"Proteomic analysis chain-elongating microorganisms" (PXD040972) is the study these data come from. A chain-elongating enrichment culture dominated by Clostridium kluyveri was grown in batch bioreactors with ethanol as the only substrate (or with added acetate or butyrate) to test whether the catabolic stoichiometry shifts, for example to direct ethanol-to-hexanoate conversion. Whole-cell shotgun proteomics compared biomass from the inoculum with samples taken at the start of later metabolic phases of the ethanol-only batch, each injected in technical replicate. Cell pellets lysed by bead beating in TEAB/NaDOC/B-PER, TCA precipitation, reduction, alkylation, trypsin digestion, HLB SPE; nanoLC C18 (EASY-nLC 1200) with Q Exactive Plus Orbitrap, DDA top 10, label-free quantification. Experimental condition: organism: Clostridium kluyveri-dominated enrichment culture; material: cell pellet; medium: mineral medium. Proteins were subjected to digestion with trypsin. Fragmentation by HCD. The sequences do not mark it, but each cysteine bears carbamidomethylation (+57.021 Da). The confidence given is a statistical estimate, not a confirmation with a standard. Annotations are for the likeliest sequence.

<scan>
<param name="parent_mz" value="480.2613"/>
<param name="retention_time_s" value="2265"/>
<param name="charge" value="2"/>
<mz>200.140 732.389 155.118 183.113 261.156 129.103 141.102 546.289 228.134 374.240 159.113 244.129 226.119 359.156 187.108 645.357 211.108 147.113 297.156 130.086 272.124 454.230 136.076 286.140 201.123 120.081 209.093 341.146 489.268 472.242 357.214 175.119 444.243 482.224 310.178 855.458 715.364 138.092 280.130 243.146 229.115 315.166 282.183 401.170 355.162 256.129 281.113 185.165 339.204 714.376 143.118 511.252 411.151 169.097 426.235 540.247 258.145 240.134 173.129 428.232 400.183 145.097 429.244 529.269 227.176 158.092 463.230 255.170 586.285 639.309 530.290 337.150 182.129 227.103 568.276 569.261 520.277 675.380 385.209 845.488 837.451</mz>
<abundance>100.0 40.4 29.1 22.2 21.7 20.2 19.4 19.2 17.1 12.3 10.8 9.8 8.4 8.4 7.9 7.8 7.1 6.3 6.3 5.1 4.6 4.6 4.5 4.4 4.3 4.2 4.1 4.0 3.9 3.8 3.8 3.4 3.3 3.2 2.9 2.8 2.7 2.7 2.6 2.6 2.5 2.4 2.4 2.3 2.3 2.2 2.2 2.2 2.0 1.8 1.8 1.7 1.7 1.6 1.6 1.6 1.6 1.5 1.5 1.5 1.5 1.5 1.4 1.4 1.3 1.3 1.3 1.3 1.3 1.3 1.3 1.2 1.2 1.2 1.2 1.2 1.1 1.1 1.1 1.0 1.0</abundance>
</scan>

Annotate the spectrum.
mz,ion
147.113,y1 +K
261.156,y2 +N
374.240,y3 +L
489.268,y4 +D
546.289,y5 +G
645.357,y6 +V
732.389,y7 +S
228.134,b2 +NI
315.166,b3 +S
586.285,b6 +VGD
129.103,y1-H2O
130.086,y1-NH3
243.146,y2-H2O
244.129,y2-NH3
357.214,y3-NH3
472.242,y4-NH3
714.376,y7-H2O
715.364,y7-NH3
211.108,b2-NH3
297.156,b3-H2O
454.230,b5-NH3
568.276,b6-H2O
569.261,b6-NH3
200.140,a2
159.113,internal SV-CO
169.097,internal SV-H2O
173.129,internal IS-CO
183.113,internal IS-H2O
187.108,internal SV
201.123,internal IS
272.124,internal VGD
286.140,internal GDL
359.156,internal SVGD
385.209,internal VGDL
400.183,internal GDLN

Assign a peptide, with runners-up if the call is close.
NISVGDLNK
Est. probability: 99%

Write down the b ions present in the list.
b2, b3 and b6.